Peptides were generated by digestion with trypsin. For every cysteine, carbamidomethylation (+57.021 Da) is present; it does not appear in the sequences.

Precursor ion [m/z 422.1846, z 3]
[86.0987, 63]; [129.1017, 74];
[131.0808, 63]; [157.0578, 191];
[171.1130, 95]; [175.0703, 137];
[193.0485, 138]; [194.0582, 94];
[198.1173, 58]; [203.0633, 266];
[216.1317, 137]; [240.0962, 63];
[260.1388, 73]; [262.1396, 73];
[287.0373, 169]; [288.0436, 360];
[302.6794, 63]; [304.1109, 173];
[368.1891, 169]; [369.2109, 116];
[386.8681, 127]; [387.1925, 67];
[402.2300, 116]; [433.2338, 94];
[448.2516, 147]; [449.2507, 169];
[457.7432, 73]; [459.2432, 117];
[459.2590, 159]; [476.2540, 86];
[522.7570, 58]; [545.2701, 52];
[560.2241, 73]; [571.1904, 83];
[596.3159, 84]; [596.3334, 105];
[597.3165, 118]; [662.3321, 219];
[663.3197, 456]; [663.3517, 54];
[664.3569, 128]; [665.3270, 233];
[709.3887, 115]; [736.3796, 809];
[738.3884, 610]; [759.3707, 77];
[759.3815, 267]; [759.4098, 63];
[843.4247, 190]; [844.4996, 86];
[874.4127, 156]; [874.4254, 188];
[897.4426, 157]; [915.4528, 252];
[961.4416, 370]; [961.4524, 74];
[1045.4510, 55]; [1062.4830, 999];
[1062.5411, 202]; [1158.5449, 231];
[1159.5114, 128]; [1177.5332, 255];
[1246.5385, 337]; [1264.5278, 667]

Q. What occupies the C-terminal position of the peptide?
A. Lysine (K).

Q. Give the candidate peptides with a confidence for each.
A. SDTSDYHGGPTK, probability 99%

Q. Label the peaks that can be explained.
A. y1-H2O 129.1017, a2 175.0703, b2 203.0633, b3 304.1109, y4 402.2300, y5 459.2590, y6 596.3159, y7 759.3815, y8 874.4127, y9 961.4416, y10-NH3 1045.4510, y10 1062.4830, y11-H2O 1159.5114, y11 1177.5332

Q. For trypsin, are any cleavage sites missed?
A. No missed cleavages.